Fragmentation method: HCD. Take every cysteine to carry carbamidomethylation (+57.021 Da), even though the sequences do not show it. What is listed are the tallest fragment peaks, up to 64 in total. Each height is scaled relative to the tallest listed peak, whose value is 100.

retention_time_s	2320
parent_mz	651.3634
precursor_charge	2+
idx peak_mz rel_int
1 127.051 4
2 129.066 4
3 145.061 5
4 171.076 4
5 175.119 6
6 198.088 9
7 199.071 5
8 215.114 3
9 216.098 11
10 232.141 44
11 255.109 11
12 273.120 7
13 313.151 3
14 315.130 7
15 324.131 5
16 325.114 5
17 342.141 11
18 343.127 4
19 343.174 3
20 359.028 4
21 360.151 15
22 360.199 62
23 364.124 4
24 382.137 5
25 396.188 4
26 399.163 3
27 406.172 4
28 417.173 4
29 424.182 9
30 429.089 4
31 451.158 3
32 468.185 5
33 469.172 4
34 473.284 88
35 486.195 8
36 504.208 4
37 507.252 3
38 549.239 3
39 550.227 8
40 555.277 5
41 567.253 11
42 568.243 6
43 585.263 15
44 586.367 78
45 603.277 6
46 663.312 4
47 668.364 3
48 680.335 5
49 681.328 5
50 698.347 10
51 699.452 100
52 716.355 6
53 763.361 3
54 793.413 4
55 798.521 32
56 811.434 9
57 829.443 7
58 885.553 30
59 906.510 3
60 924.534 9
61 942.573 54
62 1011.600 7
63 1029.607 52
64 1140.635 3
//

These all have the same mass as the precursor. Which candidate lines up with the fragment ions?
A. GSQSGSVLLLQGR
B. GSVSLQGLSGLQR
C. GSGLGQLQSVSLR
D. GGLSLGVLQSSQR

A, GSQSGSVLLLQGR. Matched b and y ions: 18 for A, 4 for B, 2 for C and 1 for D.

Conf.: 0.99
Fragment ions:
y1: 175.119
y2: 232.141
y3: 360.199
y4: 473.284
y5: 586.367
y6: 699.452
y7: 798.521
y8: 885.553
y9: 942.573
y10: 1029.607
b2: 145.061
b3: 273.120
b4: 360.151
b5: 417.173
b6: 504.208
b7: 603.277
b8: 716.355
b9: 829.443
y2-NH3: 215.114
y3-NH3: 343.174
y10-H2O: 1011.600
y11-NH3: 1140.635
b2-H2O: 127.051
b3-H2O: 255.109
b4-H2O: 342.141
b4-NH3: 343.127
b5-H2O: 399.163
b6-H2O: 486.195
b7-H2O: 585.263
b8-H2O: 698.347
b9-H2O: 811.434
internal SQ-H2O: 198.088
internal SQ: 216.098